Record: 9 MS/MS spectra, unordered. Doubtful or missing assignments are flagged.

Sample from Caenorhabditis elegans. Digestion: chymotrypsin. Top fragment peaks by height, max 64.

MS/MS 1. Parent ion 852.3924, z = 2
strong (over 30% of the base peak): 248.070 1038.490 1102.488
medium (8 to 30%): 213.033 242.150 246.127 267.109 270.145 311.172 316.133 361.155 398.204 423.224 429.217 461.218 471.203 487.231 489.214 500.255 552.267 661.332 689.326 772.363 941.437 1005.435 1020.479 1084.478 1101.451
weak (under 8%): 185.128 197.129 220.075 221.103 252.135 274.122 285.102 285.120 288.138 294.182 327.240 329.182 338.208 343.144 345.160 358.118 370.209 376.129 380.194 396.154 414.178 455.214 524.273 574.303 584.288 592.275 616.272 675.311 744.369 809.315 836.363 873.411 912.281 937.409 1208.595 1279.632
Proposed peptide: SC(+57.02)IAGLPPVEEHM(+15.99)TF
Est. probability: 90%
Next best: -
Elemental formula: C74H114N18O24S2; Calculated monoisotopic mass: 1702.7695 Da; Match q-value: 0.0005; Observed mass: 1702.770 Da; Order not shown by the fragments: S1-C2, A4-G5, P8-V9, E10-F15
Fragment matches: 1038.490 is y9-CH4SO, 248.070 is b2, 1102.488 is y9, 689.326 is PPVEEH internal, 552.267 is PPVEE internal, 361.155 is b3, 242.150 is IAG internal, 423.224 is PPVE internal, 489.214 is b5, 487.231 is y4-CH4SO, 941.437 is y8-CH4SO, 471.203 is b5-H2O, 461.218 is a5, 1005.435 is y8, 1084.478 is y9-H2O, 220.075 is a2, 592.275 is PVEEH internal, 396.154 is EEH internal, 343.144 is b3-H2O, 294.182 is PPV internal, 809.315 is y6, 455.214 is PVEE internal, 1279.632 is y12-CH4SO, 584.288 is b6-H2O, 414.178 is b4-H2O, 345.160 is C(+57.02)IA internal, 1208.595 is y11-CH4SO, 616.272 is y5-CH4SO

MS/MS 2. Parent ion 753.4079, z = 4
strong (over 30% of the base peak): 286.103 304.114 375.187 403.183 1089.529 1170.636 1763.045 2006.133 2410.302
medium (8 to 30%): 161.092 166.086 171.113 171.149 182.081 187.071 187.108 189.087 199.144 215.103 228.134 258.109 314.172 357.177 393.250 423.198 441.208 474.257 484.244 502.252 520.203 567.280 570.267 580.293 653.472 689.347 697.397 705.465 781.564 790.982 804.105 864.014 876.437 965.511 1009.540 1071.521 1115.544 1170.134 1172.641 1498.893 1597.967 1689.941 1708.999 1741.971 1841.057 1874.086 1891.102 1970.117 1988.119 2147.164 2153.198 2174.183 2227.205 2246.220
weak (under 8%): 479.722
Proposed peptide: TSDVVVAGEFDQGSSSEKIQKLKIAKVF
Est. probability: 90%
Next best: -
Elemental formula: C134H220N34O44; Calculated monoisotopic mass: 3009.6023 Da; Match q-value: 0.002; Observed mass: 3009.602 Da; Order not shown by the fragments: T1-S2, G8-E9, G13-L22, K23-A25, K26-V27
Fragment matches: 304.114 is b3, 403.183 is b4, 1170.636 is y21^2 13C, 286.103 is b3-H2O, 2410.302 is y22, 375.187 is a4, 2006.133 is y18, 1763.045 is y16, 199.144 is VV internal, 171.149 is VV-CO internal, 1874.086 is y17-NH3, 1891.102 is y17, 357.177 is VAGE internal, 502.252 is b5, 215.103 is DV internal, 1988.119 is y18-H2O, 258.109 is AGE internal, 2153.198 is y19, 187.108 is DV-CO internal, 1170.134 is y21^2, 161.092 is a2, 187.071 is GE internal, 171.113 is VA internal, 166.086 is y1, 804.105 is y22^3, 228.134 is VAG internal, 314.172 is DVV internal, 474.257 is a5, 189.087 is b2, 484.244 is b5-H2O, 393.250 is y3, 705.465 is y6, 520.203 is EFDQ internal

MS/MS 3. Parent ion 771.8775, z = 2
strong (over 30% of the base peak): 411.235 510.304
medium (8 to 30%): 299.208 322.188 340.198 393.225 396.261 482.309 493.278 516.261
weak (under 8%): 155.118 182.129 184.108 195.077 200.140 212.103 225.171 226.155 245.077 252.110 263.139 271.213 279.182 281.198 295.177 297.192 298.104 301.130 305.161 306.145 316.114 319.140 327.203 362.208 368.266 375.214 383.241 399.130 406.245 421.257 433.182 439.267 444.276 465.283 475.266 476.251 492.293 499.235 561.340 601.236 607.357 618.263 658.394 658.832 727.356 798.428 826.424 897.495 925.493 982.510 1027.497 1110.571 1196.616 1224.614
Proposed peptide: RIMDPNVVGQNHY
Est. probability: 90%
Next best: -
Elemental formula: C66H103N21O20S; Calculated monoisotopic mass: 1541.7409 Da; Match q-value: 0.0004; Observed mass: 1541.740 Da; Order not shown by the fragments: R1-D4, P5-N6, H12-Y13
Fragment matches: 516.261 is b4, 319.140 is y2, 1224.614 is b11, 499.235 is b4-NH3, 727.356 is b6, 826.424 is b7, 798.428 is a7, 925.493 is b8, 1196.616 is a11, 618.263 is y5, 897.495 is a8, 601.236 is y5-NH3, 1027.497 is y9, 301.130 is y2-H2O, 433.182 is y3, 982.510 is b9, 1110.571 is b10

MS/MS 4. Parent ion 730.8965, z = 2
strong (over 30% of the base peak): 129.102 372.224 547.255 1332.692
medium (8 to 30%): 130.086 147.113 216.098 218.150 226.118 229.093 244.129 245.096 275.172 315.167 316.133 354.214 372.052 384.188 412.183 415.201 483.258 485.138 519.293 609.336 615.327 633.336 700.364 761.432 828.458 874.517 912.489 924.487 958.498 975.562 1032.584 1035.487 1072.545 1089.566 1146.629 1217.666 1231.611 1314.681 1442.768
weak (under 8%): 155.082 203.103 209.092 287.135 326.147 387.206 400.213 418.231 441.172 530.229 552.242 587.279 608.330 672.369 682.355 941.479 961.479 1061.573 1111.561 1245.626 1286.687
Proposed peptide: KDANGTIKNFPGAK
Est. probability: 99%
Next best: -
Elemental formula: C64H105N19O20; Calculated monoisotopic mass: 1459.7783 Da; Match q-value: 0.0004; Observed mass: 1459.778 Da; Order not shown by the fragments: none
Fragment matches: 372.224 is y4, 129.102 is y1-H2O, 1332.692 is y13, 761.432 is y7, 244.129 is b2, 226.118 is b2-H2O, 519.293 is y5, 633.336 is y6, 609.336 is y12^2, 1032.584 is y10, 874.517 is y8, 147.113 is y1, 1089.566 is b10, 1217.666 is y12, 1314.681 is b13, 218.150 is y2, 700.364 is b7, 412.183 is b4-NH3, 1146.629 is y11, 275.172 is y3, 315.167 is b3, 828.458 is b8, 130.086 is y1-NH3, 354.214 is y4-H2O, 1072.545 is b10-NH3, 975.562 is y9, 924.487 is b9-H2O, 155.082 is PG internal, 682.355 is b7-H2O, 672.369 is a7, 1286.687 is a13, 1061.573 is a10, 587.279 is b6

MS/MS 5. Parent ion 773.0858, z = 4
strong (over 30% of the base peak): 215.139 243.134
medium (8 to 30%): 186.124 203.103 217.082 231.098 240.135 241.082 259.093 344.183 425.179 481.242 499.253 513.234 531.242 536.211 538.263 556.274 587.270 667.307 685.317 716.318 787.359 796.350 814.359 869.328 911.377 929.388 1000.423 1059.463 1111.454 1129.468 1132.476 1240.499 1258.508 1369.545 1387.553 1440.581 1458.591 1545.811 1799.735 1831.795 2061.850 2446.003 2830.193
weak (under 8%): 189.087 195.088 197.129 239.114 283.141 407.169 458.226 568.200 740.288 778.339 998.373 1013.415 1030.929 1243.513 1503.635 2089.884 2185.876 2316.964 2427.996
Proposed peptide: LETN(+0.98)GKEGAGASEEEKAEEEADEEGHTEL
Est. probability: 35%
Next best: -
Observed mass: 3088.314 Da
Fragment matches: 215.139 is a2, 243.134 is b2, 929.388 is y8, 1458.591 is y13, 186.124 is GK internal, 1000.423 is y9, 231.098 is ET internal, 556.274 is y5, 796.350 is y7-H2O, 814.359 is y7, 685.317 is y6, 217.082 is TN(+0.98) internal, 1258.508 is y11, 1129.468 is y10, 499.253 is y4, 538.263 is y5-H2O, 1387.553 is y12, 425.179 is EGHT internal, 241.082 is EE-H2O internal, 259.093 is EE internal, 911.377 is y8-H2O, 2830.193 is y27-NH3, 1240.499 is y11-H2O, 1369.545 is y12-H2O, 1440.581 is y13-H2O, 667.307 is y6-H2O, 481.242 is y4-H2O, 203.103 is ET-CO internal, 344.183 is b3, 1111.454 is y10-H2O, 2446.003 is y23, 195.088 is GH internal, 458.226 is EEKA internal, 2316.964 is y22, 239.114 is HT internal, 2427.996 is y23-H2O, 189.087 is TN(+0.98)-CO internal, 1503.635 is b15, 1030.929 is y18^2

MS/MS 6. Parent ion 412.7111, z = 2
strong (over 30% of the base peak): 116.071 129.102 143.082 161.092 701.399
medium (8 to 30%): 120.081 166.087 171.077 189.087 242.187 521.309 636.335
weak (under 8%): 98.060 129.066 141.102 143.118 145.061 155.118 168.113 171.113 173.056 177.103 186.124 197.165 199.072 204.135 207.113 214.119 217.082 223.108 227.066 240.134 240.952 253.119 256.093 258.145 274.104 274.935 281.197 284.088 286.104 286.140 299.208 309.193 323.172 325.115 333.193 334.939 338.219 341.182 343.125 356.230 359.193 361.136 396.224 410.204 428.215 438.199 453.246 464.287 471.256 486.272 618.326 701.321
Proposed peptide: STDGLKGF
Est. probability: 99%
Next best: -
Elemental formula: C36H57N9O13; Calculated monoisotopic mass: 823.4076 Da; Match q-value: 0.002; Observed mass: 823.408 Da; Order not shown by the fragments: S1-T2, L5-K6
Fragment matches: 161.092 is a2, 189.087 is b2, 171.077 is b2-H2O, 166.087 is y1, 120.081 is imm F, 521.309 is y5, 636.335 is y6, 356.230 is GLKG internal, 274.104 is TDG internal, 223.108 is y2, 286.140 is DGL internal, 464.287 is y4, 299.208 is GLK internal, 286.104 is b3-H2O, 618.326 is y6-H2O, 343.125 is b4-H2O, 333.193 is y3-H2O, 256.093 is TDG-H2O internal, 361.136 is b4

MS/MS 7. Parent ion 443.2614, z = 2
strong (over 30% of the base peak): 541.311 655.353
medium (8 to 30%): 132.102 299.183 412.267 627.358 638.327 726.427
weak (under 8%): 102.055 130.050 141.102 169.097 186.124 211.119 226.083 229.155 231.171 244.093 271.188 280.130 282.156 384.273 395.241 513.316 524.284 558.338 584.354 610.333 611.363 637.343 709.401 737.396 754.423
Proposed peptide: RAALENVL
Est. probability: 99%
Next best: -
Elemental formula: C38H68N12O12; Calculated monoisotopic mass: 884.5080 Da; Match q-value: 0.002; Observed mass: 884.508 Da; Order not shown by the fragments: R1-A3
Fragment matches: 655.353 is b6, 541.311 is b5, 412.267 is b4, 726.427 is a7, 627.358 is a6, 132.102 is y1, 299.183 is b3, 638.327 is b6-NH3, 384.273 is a4, 513.316 is a5, 754.423 is b7, 102.055 is imm E, 226.083 is EN-H2O internal, 231.171 is y2, 524.284 is b5-NH3, 737.396 is b7-NH3, 244.093 is EN internal, 271.188 is a3, 637.343 is b6-H2O, 395.241 is b4-NH3, 282.156 is b3-NH3, 211.119 is b2-NH3

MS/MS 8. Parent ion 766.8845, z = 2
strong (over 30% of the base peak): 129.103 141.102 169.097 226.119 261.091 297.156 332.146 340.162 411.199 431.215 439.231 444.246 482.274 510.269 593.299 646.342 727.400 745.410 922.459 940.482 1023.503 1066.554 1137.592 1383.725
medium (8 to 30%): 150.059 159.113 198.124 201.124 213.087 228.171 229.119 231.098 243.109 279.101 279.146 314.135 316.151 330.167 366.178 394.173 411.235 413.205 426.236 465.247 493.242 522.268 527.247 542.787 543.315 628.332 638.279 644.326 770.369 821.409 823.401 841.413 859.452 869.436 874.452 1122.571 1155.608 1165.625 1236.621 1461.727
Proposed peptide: APQNVTTEVKSVEM
Est. probability: 99%
Next best: -
Elemental formula: C64H109N17O24S; Calculated monoisotopic mass: 1531.7552 Da; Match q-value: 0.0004; Observed mass: 1531.754 Da; Order not shown by the fragments: K10-S11
Fragment matches: 593.299 is y5, 226.119 is PQ internal, 340.162 is PQN internal, 261.091 is y2-H2O, 411.199 is b4, 439.231 is PQNV internal, 1023.503 is y9, 482.274 is a5, 510.269 is b5, 141.102 is a2, 431.215 is VTTE internal, 169.097 is b2, 1383.725 is b13, 332.146 is TTE internal, 940.482 is b9, 444.246 is EVKS internal, 297.156 is b3, 1137.592 is b11-H2O, 922.459 is y8, 1236.621 is y11, 841.413 is b8, 493.242 is b5-NH3, 228.171 is VK internal, 394.173 is b4-NH3, 314.135 is TTE-H2O internal, 279.146 is b3-H2O, 229.119 is EV internal, 243.109 is QN internal, 198.124 is PQ-CO internal, 1155.608 is b11, 1461.727 is y13, 279.101 is y2, 1122.571 is y10, 150.059 is y1, 821.409 is y7, 213.087 is TE-H2O internal, 231.098 is TE internal, 316.151 is SVE internal, 330.167 is TEV internal, 823.401 is b8-H2O, 201.124 is VT internal

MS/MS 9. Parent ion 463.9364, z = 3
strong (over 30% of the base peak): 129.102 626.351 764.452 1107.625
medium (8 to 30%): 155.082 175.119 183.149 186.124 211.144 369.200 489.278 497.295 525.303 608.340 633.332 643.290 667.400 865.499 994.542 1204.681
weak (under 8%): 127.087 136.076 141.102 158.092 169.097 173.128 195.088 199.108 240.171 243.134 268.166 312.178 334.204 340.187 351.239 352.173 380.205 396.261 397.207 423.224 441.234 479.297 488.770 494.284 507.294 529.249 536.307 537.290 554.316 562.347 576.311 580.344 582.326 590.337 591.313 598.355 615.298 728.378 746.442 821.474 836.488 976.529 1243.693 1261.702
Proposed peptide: KGPLETPIGKGHR
Est. probability: 99%
Next best: -
Elemental formula: C61H104N20O17; Calculated monoisotopic mass: 1388.7888 Da; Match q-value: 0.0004; Observed mass: 1388.787 Da; Order not shown by the fragments: none
Fragment matches: 1107.625 is y10, 764.452 is y7, 626.351 is b6, 369.200 is y3, 865.499 is y8, 175.119 is y1, 608.340 is b12^2, 667.400 is y6, 183.149 is PL-CO internal, 994.542 is y9, 155.082 is GP internal, 525.303 is b5, 497.295 is y4, 211.144 is PL internal, 1204.681 is y11, 186.124 is b2, 340.187 is PLE internal, 396.261 is b4, 1261.702 is y12, 268.166 is GPL internal, 127.087 is GP-CO internal, 537.290 is y5-NH3, 441.234 is PLET internal, 397.207 is GPLE internal, 554.316 is y5, 590.337 is PIGKGH internal, 352.173 is y3-NH3, 598.355 is a6, 1243.693 is y12-H2O, 312.178 is y2, 334.204 is y6^2, 976.529 is y9-H2O, 243.134 is LE internal, 836.488 is b8, 195.088 is GH internal, 488.770 is y9-H2O^2, 169.097 is b2-NH3, 507.294 is b5-H2O, 158.092 is y1-NH3, 380.205 is GKGH internal, 199.108 is TP internal